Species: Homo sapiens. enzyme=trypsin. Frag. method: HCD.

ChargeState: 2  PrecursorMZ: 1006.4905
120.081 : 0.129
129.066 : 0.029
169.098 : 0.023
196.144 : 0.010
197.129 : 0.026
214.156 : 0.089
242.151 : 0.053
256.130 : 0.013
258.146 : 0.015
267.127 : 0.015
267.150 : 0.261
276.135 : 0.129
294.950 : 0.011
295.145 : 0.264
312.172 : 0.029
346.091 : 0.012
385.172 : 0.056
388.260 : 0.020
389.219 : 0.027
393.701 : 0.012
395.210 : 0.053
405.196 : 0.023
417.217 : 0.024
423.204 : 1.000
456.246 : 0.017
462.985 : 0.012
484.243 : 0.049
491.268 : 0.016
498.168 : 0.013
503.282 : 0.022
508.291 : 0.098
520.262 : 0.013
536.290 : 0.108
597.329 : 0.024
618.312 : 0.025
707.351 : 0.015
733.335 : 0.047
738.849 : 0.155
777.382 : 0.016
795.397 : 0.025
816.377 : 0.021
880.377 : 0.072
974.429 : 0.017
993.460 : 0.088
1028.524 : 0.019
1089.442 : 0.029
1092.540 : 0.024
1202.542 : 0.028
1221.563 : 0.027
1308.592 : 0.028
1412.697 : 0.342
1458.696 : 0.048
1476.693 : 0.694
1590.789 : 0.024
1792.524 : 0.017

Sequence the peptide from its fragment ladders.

The uncharged mass of the precursor at m/z 1006.4905 (2+) is 2010.966 Da.

y ions read from the C-terminal end; the starting point is water plus a proton (19.018):
y? 388.260: +369.242 = a gap of unknown composition
y? 503.282: +115.022 = D
y? 618.312: +115.030 = D
y? 733.335: +115.023 = D
y? 880.377: +147.042 = M(+15.99)
y? 993.460: +113.083 = L/I
y? 1092.540: +99.080 = V
y? 1221.563: +129.023 = E
y? 1308.592: +87.029 = S
y? 1476.693: +168.101 = a gap (could be A + P, in either order)
Taking the last y ion from MH+ leaves 535.28 = a gap of unknown composition

b ladder, starting at 1.007 for a proton, read from the N-terminus:
b2 295.145: +294.138 = a gap consistent with F + F
b3 423.204: +128.059 = Q
b4 536.290: +113.086 = L/I

Combined: [294.138 Da]QL[168.101 Da]SEVLM[Oxidation]DDD[369.242 Da]. These steps give only the mass of each gap. I and L are not distinguished.

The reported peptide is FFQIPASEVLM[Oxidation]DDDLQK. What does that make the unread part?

FF accounts for the 294.138 gap (calc. 294.137).
PA accounts for the 168.101 gap (calc. 168.090).
LQK accounts for the 369.242 gap (calc. 369.238).
Total: 2010.961 Da calculated, 2010.966 Da from the precursor.

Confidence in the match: near certain
Labelled peaks:
120.081,immonium F
169.098,int(PA)
214.156,int(QI-CO)
242.151,int(QI)
256.130,int(PAS)
258.146,y2-NH3
267.150,a2
276.135,int(FQ)
295.145,b2
346.091,int(DDD)
385.172,int(PASE)
388.260,y3
389.219,int(FQI)
395.210,a3
405.196,b3-H2O
423.204,b3
484.243,int(PASEV)
503.282,y4
508.291,a4
536.290,b4
597.329,int(PASEVL)
618.312,y5
733.335,y6
738.849,y13++
795.397,y14++
816.377,y7-CH4SO
880.377,y7
993.460,y8
1028.524,y9-CH4SO
1092.540,y9
1221.563,y10
1308.592,y11
1412.697,y13-CH4SO
1458.696,y13-H2O
1476.693,y13